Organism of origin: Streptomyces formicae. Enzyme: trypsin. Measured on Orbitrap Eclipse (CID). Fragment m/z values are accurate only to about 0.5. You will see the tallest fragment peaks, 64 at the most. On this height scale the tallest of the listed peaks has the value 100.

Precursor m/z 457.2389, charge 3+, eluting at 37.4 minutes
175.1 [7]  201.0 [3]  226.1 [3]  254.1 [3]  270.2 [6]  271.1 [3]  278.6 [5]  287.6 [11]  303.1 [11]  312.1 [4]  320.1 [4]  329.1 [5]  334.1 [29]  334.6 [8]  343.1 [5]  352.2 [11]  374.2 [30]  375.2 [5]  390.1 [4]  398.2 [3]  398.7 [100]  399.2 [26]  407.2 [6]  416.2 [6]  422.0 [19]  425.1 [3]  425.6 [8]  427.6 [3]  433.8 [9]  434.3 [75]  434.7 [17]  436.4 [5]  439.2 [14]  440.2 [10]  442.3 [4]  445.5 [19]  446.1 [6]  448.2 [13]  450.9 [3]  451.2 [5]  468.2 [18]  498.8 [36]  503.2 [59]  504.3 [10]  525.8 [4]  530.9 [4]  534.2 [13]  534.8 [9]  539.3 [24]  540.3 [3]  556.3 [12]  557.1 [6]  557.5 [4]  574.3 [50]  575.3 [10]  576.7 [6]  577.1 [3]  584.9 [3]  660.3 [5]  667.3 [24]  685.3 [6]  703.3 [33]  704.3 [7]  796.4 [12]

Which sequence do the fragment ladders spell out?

The precursor's neutral mass is 1368.695 Da, given m/z 457.2389 and charge 3+.

Series: y; read from: C-terminus; start: water plus a proton (19.018):
y1 175.1: +156.1 = R
y2 303.1: +128.0 = Q
y3 374.2: +71.1 = A
y4 503.2: +129.0 = E
y5 574.3: +71.1 = A
y6 703.3: +129.0 = E
From: last y ion; to: whole peptide (MH+); difference: 666.4 = a gap of unknown composition

In the b series, reading runs from the N-terminus and begins at a proton (1.007):
b1 468.2: +467.2 = Y with the terminal +304.21
b2 539.3: +71.1 = A
b3 667.3: +128.0 = Q
b4 796.4: +129.1 = E

The peptide comes out as [+304.2071]-YAQEAEAQR, calculated mass 1368.696 Da.

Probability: 99%
Assigned peaks: 175.1 [y1], 303.1 [y2], 374.2 [y3], 503.2 [y4], 574.3 [y5], 287.6 [y5^2], 703.3 [y6], 352.2 [y6^2], 416.2 [y7^2], 468.2 [b1], 539.3 [b2], 667.3 [b3], 334.1 [b3^2], 796.4 [b4], 398.7 [b4^2], 434.3 [b5^2], 498.8 [b6^2], 534.2 [b7^2], 685.3 [y6-18], 375.2 [y3 M+1], 504.3 [y4 M+1], 540.3 [b2 M+1], 575.3 [y5 M+1], 704.3 [y6 M+1]